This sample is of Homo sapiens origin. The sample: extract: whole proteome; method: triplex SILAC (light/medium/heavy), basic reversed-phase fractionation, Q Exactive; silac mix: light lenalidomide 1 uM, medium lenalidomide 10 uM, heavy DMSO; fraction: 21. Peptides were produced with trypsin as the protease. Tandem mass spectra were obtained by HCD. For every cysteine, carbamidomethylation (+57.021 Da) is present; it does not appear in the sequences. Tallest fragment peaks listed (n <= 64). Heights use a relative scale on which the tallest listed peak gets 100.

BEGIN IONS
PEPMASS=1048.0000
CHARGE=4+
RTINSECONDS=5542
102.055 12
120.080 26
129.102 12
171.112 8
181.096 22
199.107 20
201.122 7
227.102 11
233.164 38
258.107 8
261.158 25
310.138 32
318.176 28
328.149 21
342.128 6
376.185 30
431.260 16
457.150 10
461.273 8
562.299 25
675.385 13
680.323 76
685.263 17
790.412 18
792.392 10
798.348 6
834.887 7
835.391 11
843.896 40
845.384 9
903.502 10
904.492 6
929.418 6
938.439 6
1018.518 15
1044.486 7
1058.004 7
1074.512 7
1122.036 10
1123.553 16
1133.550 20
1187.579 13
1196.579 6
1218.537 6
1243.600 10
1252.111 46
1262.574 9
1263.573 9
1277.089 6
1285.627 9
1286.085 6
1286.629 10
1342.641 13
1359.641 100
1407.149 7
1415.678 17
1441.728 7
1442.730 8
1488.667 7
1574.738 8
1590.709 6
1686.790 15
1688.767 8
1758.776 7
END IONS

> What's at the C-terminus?
Lysine [K].

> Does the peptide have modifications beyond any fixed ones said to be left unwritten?
None to report.

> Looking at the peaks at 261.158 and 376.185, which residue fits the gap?
A difference of 115.027 is observed; it matches aspartate (D), residue mass 115.027.

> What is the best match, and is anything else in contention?
IFDIDEAEEGVKDLKIESDVQEPTEPEDDLDIMLGNK (99%)

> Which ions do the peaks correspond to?
m/z 318.176: y3
m/z 431.260: y4
m/z 562.299: y5
m/z 675.385: y6
m/z 790.412: y7
m/z 903.502: y8
m/z 1018.518: y9
m/z 1133.550: y10
m/z 1262.574: y11
m/z 1359.641: y12
m/z 680.323: y12(2+)
m/z 1488.667: y13
m/z 1686.790: y15
m/z 843.896: y15(2+)
m/z 261.158: b2
m/z 376.185: b3
m/z 1218.537: b11
m/z 1574.738: b14
m/z 1123.553: b20(2+)
m/z 1187.579: b21(2+)
m/z 1252.111: b22(2+)
m/z 1415.678: b25(2+)
m/z 129.102: y1-H2O
m/z 1342.641: y12-NH3
m/z 834.887: y15-H2O(2+)
m/z 835.391: y15-NH3(2+)
m/z 1243.600: b22-NH3(2+)
m/z 1407.149: b25-NH3(2+)
m/z 233.164: a2
m/z 171.112: internal-LG
m/z 181.096: internal-PT-H2O
m/z 199.107: internal-PT
m/z 227.102: internal-EP
m/z 258.107: internal-QE
m/z 310.138: internal-EPT-H2O
m/z 328.149: internal-EPT
m/z 342.128: internal-PED
m/z 685.263: internal-PEDDLD
m/z 102.055: Imm-E
m/z 120.080: Imm-F
m/z 1263.573: y11 isotope